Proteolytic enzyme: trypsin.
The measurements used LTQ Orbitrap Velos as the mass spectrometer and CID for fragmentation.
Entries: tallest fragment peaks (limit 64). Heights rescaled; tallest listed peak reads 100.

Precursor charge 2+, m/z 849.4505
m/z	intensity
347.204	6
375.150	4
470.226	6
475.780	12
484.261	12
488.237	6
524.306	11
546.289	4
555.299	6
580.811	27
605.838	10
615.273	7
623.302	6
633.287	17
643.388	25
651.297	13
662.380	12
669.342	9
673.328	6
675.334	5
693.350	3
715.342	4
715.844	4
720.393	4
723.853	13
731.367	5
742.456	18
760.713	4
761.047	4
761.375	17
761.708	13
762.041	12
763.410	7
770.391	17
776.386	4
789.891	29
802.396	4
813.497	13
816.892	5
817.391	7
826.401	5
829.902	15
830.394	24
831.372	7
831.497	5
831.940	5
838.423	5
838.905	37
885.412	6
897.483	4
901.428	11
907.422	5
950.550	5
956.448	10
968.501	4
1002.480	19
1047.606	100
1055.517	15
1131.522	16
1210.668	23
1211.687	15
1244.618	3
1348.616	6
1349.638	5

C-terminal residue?
Arginine (R).

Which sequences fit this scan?
ATSN(+0.98)IYPHAVGQVALR (0.98)

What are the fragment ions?
643.388: y6, 742.456: y7, 813.497: y8, 950.550: y9, 475.780: y9++, 1047.606: y10, 524.306: y10++, 1210.668: y11, 605.838: y11++, 662.380: y12++, 763.410: y14++, 375.150: b4, 488.237: b5, 651.297: b6, 885.412: b8, 956.448: b9, 1055.517: b10, 470.226: b5-H2O, 633.287: b6-H2O, 623.302: a6

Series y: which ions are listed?
y6, y7, y8, y9, y10, y11, y12 and y14.

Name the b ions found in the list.
b4, b5, b6, b8, b9 and b10.

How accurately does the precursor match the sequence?
The expected m/z is 849.4521, making the error -1.9 ppm.

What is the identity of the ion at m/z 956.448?
The m/z 956.448 peak is b9, meaning the first 9 residues (ATSNIYPHA), charge 1+.